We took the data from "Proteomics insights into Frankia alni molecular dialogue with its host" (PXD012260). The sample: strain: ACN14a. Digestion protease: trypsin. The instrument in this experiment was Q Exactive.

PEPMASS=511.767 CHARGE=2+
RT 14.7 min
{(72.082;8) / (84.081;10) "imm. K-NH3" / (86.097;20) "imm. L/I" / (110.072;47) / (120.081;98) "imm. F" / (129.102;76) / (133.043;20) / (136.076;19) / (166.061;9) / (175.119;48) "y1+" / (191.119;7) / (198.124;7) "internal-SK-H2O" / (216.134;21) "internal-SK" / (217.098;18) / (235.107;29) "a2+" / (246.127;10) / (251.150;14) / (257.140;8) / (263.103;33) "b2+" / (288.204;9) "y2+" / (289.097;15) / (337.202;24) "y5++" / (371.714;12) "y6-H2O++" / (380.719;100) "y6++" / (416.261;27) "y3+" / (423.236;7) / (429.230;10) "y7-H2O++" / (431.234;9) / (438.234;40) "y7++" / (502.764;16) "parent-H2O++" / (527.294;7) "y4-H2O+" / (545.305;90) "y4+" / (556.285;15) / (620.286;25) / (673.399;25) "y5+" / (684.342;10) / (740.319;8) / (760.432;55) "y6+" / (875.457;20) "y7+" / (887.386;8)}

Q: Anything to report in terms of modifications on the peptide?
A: No, none.

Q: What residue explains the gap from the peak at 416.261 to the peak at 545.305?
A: The gap is 129.044, which matches glutamate (E), residue mass 129.043.

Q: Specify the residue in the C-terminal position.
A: R = arginine.

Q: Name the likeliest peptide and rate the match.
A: FDSKEQLR
How sure: 99%

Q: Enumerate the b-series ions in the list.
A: b2.

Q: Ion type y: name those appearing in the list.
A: y1, y2, y3, y4, y5, y6 and y7.

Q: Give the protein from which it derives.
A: MPN domain-containing protein (FRAAL1498, Q0RQM0), residues 55 to 62.

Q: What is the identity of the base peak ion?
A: The m/z 380.719 peak is y6++, meaning the last 6 residues (SKEQLR), charge 2+.